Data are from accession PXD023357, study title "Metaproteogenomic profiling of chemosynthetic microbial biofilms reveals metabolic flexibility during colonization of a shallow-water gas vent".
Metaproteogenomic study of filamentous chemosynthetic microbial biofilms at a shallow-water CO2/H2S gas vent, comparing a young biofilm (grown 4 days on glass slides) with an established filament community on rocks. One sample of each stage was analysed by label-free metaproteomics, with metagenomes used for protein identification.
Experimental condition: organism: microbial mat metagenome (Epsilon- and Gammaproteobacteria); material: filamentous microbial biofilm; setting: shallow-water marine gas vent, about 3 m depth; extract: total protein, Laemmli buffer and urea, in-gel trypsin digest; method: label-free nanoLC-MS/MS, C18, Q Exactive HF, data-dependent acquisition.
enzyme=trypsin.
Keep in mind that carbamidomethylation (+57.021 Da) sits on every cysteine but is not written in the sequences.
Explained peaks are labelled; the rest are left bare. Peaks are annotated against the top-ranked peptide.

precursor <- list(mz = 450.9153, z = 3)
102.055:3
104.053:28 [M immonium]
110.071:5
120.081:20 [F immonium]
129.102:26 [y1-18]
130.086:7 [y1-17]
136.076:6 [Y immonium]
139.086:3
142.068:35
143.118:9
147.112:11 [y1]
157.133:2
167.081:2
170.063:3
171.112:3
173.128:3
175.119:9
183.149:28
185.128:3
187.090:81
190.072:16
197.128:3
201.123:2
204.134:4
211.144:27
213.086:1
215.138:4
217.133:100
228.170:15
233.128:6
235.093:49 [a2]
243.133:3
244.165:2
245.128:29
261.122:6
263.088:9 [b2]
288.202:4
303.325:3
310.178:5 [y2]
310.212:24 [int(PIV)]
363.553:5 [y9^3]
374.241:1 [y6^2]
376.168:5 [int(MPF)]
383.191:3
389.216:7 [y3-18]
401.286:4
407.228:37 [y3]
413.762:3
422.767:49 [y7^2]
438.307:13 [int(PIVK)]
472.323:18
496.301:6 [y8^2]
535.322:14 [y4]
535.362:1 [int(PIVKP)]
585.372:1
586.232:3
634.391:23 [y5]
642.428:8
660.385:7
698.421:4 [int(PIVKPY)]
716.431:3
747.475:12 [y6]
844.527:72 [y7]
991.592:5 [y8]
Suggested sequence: MMPFPIVKPYK, confident, 99%
Calculated monoisotopic mass: 1349.7240 Da | Error: +0.1 ppm | Intensity explained: 49% | Cleavages seen: 9 of 10 | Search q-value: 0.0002